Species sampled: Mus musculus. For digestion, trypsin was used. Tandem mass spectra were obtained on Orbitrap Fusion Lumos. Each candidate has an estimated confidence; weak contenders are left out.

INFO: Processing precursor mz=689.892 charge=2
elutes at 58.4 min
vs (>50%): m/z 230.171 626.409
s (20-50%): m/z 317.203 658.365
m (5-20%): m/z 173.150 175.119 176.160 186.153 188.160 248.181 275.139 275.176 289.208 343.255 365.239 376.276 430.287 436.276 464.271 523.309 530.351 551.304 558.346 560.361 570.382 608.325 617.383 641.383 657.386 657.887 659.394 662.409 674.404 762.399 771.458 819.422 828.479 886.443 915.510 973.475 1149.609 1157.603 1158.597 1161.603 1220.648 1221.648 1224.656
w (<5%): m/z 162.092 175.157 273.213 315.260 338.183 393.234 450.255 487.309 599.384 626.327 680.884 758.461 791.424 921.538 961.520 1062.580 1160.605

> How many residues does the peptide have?
10 residues long.

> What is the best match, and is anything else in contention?
[+229.1629]-SFSGPGGPSK[+229.1629]
Assignment confidence: 0.99

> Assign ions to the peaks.
y1 = 376.276; y3 = 560.361; y4 = 617.383; y5 = 674.404; y6 = 771.458; y7 = 828.479; y8 = 915.510; y9 = 1062.580; b1 = 317.203; b2 = 464.271; b3 = 551.304; b4 = 608.325; b6 = 762.399; b7 = 819.422; a1 = 289.208; a2 = 436.276; a3 = 523.309; a7 = 791.424; precursor-18^2 = 680.884; cleaved tag = 230.171

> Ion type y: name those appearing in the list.
y1, y3, y4, y5, y6, y7, y8 and y9.